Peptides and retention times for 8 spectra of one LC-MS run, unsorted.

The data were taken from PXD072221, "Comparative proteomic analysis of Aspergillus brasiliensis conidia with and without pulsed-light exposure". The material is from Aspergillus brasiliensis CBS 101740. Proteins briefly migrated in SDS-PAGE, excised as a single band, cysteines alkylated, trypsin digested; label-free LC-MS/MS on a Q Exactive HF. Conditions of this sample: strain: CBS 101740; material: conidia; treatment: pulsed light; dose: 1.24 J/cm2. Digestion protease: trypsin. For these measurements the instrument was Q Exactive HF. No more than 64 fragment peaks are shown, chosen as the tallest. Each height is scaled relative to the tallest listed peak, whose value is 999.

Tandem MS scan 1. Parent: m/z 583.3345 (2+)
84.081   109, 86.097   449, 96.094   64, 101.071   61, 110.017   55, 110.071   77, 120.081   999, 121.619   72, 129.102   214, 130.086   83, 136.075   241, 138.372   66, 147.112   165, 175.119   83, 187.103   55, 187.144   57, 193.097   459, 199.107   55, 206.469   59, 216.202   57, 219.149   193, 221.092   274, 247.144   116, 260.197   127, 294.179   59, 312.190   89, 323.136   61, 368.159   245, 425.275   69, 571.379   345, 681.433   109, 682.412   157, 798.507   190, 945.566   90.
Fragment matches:
  147.112 y1 +K
  260.197 y2 +L
  571.379 y5 +PTI
  798.507 y7 +VQ
  945.566 y8 +F
  221.092 b2 +GY
  368.159 b3 +F
  129.102 y1-H2O
  130.086 y1-NH3
  681.433 y6-H2O
  682.412 y6-NH3
  193.097 a2
  199.107 internal PT
  219.149 internal FV-CO
  247.144 internal FV
  294.179 internal PTI-H2O
  312.190 internal PTI
  425.275 internal PTIL
  84.081 immonium K-NH3
  86.097 immonium L/I
  101.071 immonium Q
  120.081 immonium F
  136.075 immonium Y
Call: GYFVQPTILK
Estimated confidence: 99%
Retention time: 56.3 min

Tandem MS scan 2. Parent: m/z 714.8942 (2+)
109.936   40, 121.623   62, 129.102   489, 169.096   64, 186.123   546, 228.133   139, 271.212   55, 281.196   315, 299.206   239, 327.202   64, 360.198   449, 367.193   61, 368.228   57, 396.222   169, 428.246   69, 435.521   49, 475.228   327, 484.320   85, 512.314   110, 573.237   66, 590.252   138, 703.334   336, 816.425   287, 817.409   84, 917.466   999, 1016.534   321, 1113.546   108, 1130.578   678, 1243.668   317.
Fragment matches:
  360.198 y4
  475.228 y5 +D
  590.252 y6 +D
  703.334 y7 +L
  816.425 y8 +I
  917.466 y9 +T
  1016.534 y10 +V
  1130.578 y11 +N
  1243.668 y12 +I
  186.123 b2 +GK
  299.206 b3 +I
  512.314 b5 +NV
  1113.546 y11-NH3
  169.096 b2-NH3
  281.196 b3-H2O
  396.222 b4-NH3
  271.212 a3
  484.320 a5
  228.133 internal IN
  327.202 internal INV
  428.246 internal INVT
Call: GKINVTILDDAGGR
Estimated confidence: 99%
Retention time: 39.5 min

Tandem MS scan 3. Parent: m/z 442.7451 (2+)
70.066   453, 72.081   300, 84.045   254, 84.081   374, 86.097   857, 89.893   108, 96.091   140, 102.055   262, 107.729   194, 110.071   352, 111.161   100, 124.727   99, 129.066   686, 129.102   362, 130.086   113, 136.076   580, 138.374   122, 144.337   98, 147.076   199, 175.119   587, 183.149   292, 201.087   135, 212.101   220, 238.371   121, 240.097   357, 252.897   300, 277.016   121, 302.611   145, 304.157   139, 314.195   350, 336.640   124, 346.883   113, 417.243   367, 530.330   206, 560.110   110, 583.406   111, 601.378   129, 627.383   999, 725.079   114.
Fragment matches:
  175.119 y1 +R
  417.243 y3 +LE
  530.330 y4 +I
  627.383 y5 +P
  314.195 y5(2+)
  240.097 b2-H2O
  102.055 a1
  70.066 immonium P
  84.045 immonium E-H2O
  86.097 immonium L/I
Call: EQPILER
Estimated confidence: 98%
Retention time: 20.6 min

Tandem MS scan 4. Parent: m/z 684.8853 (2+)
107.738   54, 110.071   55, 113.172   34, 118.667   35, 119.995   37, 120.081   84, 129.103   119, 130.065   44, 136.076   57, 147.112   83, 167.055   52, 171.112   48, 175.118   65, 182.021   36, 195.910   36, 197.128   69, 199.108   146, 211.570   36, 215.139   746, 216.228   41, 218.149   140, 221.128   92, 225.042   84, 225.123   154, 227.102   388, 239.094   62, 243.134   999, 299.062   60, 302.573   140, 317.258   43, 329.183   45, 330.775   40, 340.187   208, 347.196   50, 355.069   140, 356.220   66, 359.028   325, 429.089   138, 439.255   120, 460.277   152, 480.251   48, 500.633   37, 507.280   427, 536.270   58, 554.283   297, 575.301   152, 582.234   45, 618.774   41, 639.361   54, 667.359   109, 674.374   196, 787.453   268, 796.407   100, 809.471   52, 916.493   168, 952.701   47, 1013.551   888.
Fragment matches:
  147.112 y1 +K
  218.149 y2 +A
  347.196 y3 +E
  460.277 y4 +I
  575.301 y5 +D
  674.374 y6 +V
  787.453 y7 +I
  916.493 y8 +E
  1013.551 y9 +P
  507.280 y9(2+)
  243.134 b2 +EL
  356.220 b3 +I
  129.103 y1-H2O
  329.183 y3-H2O
  225.123 b2-H2O
  215.139 a2
  199.108 internal PE-CO
  227.102 internal PE
  340.187 internal IPE
  439.255 internal PEIV
  554.283 internal PEIVD
Call: ELIPEIVDIEAK
Estimated confidence: 99%
Retention time: 76.7 min

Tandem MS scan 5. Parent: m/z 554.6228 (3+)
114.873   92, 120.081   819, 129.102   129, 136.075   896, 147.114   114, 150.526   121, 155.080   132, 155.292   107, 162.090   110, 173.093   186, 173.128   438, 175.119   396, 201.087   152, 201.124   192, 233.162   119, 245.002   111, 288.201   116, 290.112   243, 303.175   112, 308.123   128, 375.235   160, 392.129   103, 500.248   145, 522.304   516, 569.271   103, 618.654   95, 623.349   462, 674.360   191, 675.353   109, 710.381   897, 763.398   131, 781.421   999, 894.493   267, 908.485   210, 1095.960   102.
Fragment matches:
  175.119 y1 +R
  288.201 y2 +L
  375.235 y3 +S
  522.304 y4 +F
  623.349 y5 +T
  710.381 y6 +S
  781.421 y7 +A
  201.087 b2 +EA
  303.175 y5-H2O(2+)
  500.248 b5-H2O
  173.093 a2
  173.128 internal SL-CO
  201.124 internal SL
  290.112 internal GSY-H2O
  308.123 internal GSY
  120.081 immonium F
  136.075 immonium Y
Call: EAFLGSYLASTFSLR
Estimated confidence: 99%
Retention time: 83.3 min

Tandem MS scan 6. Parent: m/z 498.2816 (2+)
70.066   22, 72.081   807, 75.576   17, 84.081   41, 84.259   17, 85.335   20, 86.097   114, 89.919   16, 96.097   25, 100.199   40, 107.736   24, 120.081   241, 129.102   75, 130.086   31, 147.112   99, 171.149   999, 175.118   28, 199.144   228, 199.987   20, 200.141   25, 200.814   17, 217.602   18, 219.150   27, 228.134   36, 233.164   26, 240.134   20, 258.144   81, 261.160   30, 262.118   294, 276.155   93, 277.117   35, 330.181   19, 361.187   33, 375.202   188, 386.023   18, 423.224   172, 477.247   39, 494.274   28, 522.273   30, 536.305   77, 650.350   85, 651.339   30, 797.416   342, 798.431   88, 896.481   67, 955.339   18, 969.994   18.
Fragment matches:
  147.112 y1 +K
  276.155 y2 +E
  423.224 y3 +F
  536.305 y4 +L
  650.350 y5 +N
  797.416 y6 +F
  896.481 y7 +V
  199.144 b2 +VV
  129.102 y1-H2O
  130.086 y1-NH3
  258.144 y2-H2O
  171.149 a2
  200.141 internal NL-CO
  228.134 internal NL
  233.164 internal LF-CO
  261.160 internal LF
  262.118 internal FN
  277.117 internal FE
  361.187 internal VFN
  375.202 internal FNL
  522.273 internal FNLF
  72.081 immonium V
  84.081 immonium K-NH3
  86.097 immonium L/I
  120.081 immonium F
Call: VVFNLFEK
Estimated confidence: 99%
Retention time: 63.5 min

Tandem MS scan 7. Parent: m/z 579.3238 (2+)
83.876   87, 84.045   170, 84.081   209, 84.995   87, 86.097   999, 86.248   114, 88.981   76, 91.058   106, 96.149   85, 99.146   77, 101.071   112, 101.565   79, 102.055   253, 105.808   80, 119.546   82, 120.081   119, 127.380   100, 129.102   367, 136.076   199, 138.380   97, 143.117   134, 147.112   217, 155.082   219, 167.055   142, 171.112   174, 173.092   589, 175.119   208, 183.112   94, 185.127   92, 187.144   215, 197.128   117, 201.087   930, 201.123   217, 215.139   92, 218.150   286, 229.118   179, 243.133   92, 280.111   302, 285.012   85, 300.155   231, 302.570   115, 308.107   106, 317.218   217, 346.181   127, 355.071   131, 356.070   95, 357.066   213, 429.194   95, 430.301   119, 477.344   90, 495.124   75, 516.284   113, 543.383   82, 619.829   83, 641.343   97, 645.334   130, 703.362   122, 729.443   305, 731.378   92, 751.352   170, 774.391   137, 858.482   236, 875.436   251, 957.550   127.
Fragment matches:
  147.112 y1 +K
  218.150 y2 +A
  317.218 y3 +V
  430.301 y4 +L
  543.383 y5 +I
  729.443 y7 +GE
  858.482 y8 +E
  957.550 y9 +V
  201.087 b2 +AE
  300.155 b3 +V
  429.194 b4 +E
  129.102 y1-H2O
  201.123 y2-NH3
  173.092 a2
  143.117 internal VA-CO
  171.112 internal VA
  215.139 internal EI-CO
  229.118 internal EV
  243.133 internal EI
  84.045 immonium E-H2O
  84.081 immonium K-NH3
  86.097 immonium L/I
  102.055 immonium E
Call: AEVEGEILVAK
Estimated confidence: 99%
Retention time: 39.6 min

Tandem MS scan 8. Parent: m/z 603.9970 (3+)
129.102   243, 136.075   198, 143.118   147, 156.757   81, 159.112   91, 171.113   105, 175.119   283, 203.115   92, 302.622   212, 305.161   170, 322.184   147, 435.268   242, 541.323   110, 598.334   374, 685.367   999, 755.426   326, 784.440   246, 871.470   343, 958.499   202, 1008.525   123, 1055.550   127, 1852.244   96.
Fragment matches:
  175.119 y1 +R
  322.184 y2 +F
  435.268 y3 +I
  598.334 y4 +Y
  685.367 y5 +S
  784.440 y6 +V
  871.470 y7 +S
  958.499 y8 +S
  1055.550 y9 +P
  171.113 b2 +VA
  755.426 b7
  305.161 y2-NH3
  143.118 a2
  136.075 immonium Y
Call: VADKLIDPSSVSYIFR
Estimated confidence: 99%
Retention time: 71.3 min